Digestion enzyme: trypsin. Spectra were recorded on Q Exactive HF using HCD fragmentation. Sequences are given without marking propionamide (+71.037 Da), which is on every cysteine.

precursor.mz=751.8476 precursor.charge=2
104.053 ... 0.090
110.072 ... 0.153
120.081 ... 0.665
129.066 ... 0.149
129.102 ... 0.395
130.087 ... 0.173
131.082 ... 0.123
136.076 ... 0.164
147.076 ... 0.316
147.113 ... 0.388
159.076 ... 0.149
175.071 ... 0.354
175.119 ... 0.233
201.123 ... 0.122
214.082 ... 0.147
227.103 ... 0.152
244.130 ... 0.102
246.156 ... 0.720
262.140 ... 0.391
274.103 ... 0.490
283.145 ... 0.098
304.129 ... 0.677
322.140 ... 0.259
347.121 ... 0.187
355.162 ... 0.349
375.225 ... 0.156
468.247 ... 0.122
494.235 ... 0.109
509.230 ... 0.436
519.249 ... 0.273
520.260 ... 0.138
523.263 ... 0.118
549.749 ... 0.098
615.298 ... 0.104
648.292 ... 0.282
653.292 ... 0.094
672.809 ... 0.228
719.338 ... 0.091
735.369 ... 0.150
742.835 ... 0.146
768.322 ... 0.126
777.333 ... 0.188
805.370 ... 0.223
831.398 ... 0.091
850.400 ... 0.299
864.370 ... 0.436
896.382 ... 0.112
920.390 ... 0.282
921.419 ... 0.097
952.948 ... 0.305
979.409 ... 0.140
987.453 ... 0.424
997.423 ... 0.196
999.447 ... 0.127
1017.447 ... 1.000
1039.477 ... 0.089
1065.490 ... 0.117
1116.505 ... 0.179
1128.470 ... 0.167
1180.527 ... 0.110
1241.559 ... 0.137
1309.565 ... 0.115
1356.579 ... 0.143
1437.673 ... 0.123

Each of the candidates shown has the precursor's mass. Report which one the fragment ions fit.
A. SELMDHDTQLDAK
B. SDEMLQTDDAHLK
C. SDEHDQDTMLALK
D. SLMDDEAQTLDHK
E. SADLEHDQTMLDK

Selected: E, SADLEHDQTMLDK. Match counts for b and y ions: 2 for A, 2 for B, 2 for C, 3 for D and 19 for E.

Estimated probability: 99%
Annotation: [(147.113, "y1"), (262.140, "y2"), (375.225, "y3"), (735.369, "y6"), (850.400, "y7"), (987.453, "y8"), (494.235, "y8++"), (1116.505, "y9"), (615.298, "y10++"), (672.809, "y11++"), (159.076, "b2"), (274.103, "b3"), (653.292, "b6"), (768.322, "b7"), (896.382, "b8"), (997.423, "b9"), (1128.470, "b10"), (1241.559, "b11"), (1356.579, "b12"), (129.102, "y1-H2O"), (130.087, "y1-NH3"), (244.130, "y2-H2O"), (549.749, "y9-H2O++"), (979.409, "b9-H2O"), (131.082, "a2"), (742.835, "parent-H2O++"), (104.053, "Imm-M"), (110.072, "Imm-H")]